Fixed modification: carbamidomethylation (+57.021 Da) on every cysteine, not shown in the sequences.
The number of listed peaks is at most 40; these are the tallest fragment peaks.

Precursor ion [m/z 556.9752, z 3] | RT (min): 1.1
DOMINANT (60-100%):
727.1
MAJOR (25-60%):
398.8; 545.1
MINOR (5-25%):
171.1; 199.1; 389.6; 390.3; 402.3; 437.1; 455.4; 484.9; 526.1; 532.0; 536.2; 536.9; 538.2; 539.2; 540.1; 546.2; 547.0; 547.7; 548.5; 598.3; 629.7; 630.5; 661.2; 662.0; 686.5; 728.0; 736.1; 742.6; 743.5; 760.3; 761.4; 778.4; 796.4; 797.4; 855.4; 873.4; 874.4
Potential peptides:
1. VVMTESLLPTPVPASK | 90%
Chemical formula: C75H129N17O23S; Theoretical neutral mass: 1667.9168 Da; Matched intensity: 54%; Backbone bonds with an ion: 5 of 15; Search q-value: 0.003; Neutral mass: 1667.904 Da; Order not shown by the fragments: M3-L7, P9-T10, P11-V12, P13-K16
Annotation:
171.1: a2+
199.1: b2+
398.8: y8++
402.3: y4+
437.1: b8++
455.4: y9++
536.2: b10++
598.3: y6+
727.1: y14-H2O++
736.1: y14++
760.3: b7+
761.4: b7+ iso1
796.4: y8+
797.4: y8+ iso1
855.4: b8-H2O+
873.4: b8+
874.4: b8+ iso1

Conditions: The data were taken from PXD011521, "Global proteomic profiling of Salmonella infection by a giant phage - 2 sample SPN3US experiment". Proteins were digested with trypsin. Analysis was carried out on LTQ Orbitrap Velos. Fragment tolerance: 0.5 m/z.